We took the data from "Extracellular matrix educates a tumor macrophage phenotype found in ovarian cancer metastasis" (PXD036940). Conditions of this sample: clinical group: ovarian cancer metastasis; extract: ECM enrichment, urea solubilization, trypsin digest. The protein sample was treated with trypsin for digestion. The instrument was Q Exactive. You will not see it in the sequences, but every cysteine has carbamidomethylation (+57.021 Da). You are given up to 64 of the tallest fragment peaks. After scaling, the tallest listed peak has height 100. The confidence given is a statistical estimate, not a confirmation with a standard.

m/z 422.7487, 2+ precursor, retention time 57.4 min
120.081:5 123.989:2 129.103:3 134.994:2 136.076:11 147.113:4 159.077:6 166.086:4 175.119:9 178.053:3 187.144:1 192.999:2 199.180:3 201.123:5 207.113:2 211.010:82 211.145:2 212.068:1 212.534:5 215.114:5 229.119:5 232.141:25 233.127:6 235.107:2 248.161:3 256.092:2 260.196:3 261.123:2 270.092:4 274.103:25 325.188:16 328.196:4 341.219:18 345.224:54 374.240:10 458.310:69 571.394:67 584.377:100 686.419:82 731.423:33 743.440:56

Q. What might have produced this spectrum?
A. TGDLLIGR, firm

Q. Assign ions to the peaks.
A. y1 at 175.119; y2 at 232.141; y3 at 345.224; y4 at 458.310; y5 at 571.394; y6 at 686.419; y7 at 743.440; b2 at 159.077; b3 at 274.103; y2-NH3 at 215.114; y3-NH3 at 328.196; b3-H2O at 256.092; internal-DL-CO at 201.123; internal-DL at 229.119